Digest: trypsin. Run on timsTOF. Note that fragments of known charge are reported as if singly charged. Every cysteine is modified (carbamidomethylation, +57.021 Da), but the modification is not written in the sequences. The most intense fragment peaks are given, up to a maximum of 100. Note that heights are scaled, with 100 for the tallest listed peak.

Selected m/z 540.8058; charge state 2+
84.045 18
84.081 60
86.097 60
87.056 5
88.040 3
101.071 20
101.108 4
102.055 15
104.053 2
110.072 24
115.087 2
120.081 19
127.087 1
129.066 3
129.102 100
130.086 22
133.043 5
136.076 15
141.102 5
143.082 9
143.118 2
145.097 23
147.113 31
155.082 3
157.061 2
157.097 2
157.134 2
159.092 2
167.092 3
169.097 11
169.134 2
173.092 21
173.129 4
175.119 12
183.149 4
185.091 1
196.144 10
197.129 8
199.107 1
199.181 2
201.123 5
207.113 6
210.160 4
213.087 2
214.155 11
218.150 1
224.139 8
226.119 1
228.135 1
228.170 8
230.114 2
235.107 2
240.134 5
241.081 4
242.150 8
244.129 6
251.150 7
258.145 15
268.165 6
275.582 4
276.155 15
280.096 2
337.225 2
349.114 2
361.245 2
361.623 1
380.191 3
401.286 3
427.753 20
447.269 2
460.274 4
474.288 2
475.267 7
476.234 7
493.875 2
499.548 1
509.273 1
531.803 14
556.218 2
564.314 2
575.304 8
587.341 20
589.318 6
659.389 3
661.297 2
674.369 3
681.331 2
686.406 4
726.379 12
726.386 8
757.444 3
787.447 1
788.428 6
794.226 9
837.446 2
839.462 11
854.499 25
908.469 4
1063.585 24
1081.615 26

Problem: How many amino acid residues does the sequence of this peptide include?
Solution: 9 residues.

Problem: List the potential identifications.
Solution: {"QLLHLAEEK": "very strong"}

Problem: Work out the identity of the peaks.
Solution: 147.11 (y_1), 276.16 (y_2), 476.23 (y_4), 589.32 (y_5), 726.38 (y_6), 839.46 (y_7), 242.15 (b_2), 129.10 (y_1-18), 130.09 (y_1-17), 258.15 (y_2-18), 224.14 (b_2-18), 337.23 (b_3-18), 474.29 (b_4-18), 475.27 (b_4-17), 659.39 (b_6-17), 787.45 (b_7-18), 788.43 (b_7-17), 101.07 (a_1), 214.16 (a_2), 531.80 (parent-18(2+)), 84.05 (immonium E-18), 84.08 (immonium K-17), 86.10 (immonium L/I), 101.11 (immonium K), 102.06 (immonium E), 110.07 (immonium H)

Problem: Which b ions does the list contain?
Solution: b2.

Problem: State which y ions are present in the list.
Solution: y1, y2, y4, y5, y6 and y7.

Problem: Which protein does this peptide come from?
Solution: Vigilin (Hdlbp, Q8VDJ3), residues 715 to 723.